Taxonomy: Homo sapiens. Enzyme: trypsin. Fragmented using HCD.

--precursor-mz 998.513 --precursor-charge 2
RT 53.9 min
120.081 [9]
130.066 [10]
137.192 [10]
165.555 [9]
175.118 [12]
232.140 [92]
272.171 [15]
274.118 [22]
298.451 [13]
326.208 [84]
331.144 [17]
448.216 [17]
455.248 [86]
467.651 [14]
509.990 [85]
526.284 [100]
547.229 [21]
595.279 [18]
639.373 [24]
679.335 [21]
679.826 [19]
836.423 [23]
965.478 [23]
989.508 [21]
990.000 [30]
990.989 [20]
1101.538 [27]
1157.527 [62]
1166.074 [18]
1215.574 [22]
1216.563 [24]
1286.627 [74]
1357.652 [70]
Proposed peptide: (ac)-LGLEALAANHQQLFTDGR - 99%
Modifications: acetylation on the N-terminus | Cleavages seen: 12 of 17 | Protein: Tyrosine--tRNA ligase, mitochondrial (YARS2, Q9Y2Z4) | Species: Homo sapiens | Measured neutral mass: 1995.011 Da | Order not shown by the fragments: L1-L3, H10-Q11, Q12-L13, T15-D16
Ion assignments:
526.284 b5
232.140 y2
455.248 b4
326.208 b3
1286.627 y11
1357.652 y12
990.000 precursor-NH3^2
1101.538 y9
639.373 b6
836.423 y7
1215.574 y10
989.508 precursor-H2O^2
679.335 y12^2
595.279 y5
448.216 y4
175.118 y1
120.081 F immonium